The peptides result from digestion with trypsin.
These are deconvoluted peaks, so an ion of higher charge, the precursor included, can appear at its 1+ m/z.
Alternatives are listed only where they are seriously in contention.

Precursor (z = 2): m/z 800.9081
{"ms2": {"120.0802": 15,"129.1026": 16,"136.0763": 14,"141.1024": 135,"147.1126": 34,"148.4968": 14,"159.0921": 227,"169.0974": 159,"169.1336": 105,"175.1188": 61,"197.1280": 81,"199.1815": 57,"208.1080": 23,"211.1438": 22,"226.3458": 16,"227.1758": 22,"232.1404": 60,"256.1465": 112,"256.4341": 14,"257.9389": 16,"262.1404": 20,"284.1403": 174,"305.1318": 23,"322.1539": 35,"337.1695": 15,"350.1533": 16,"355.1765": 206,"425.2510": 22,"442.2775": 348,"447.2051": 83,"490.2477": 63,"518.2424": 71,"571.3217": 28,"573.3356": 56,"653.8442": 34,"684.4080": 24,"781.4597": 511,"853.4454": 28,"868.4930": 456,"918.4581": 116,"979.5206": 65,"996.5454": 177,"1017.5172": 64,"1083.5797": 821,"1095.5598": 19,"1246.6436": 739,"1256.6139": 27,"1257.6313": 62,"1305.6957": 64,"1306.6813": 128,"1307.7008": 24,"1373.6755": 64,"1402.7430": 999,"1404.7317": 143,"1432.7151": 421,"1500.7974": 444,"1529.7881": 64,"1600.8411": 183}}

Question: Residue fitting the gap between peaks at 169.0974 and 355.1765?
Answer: The separation is 186.0791, consistent with tryptophan (W) at residue mass 186.0793.

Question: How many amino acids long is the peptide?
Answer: 14 residues long.

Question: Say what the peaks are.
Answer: 136.0763 is imm Y, 141.1024 is a2, 159.0921 is imm W, 169.0974 is b2, 175.1188 is y1, 211.1438 is PL internal, 232.1404 is y2, 256.1465 is PW-CO internal, 284.1403 is PW internal, 322.1539 is WY-CO internal, 337.1695 is b3-H2O, 350.1533 is WY internal, 355.1765 is b3, 425.2510 is y4-NH3, 442.2775 is y4, 447.2051 is PWY internal, 490.2477 is a4, 518.2424 is b4, 571.3217 is y5, 684.4080 is y6, 781.4597 is y7, 868.4930 is y8, 979.5206 is y9-NH3, 996.5454 is y9, 1083.5797 is y10, 1246.6436 is y11, 1256.6139 is b11, 1432.7151 is y12, 1529.7881 is y13

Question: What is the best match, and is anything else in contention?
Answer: APWYSQSPLEPIGR - near certain

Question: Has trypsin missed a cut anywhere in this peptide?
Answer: None present.

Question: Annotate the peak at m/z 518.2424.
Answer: m/z: 518.2424 | Ion: b4 | Description: the first 4 residues (APWY), charge 1+

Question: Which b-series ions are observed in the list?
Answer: b2, b3, b4 and b11.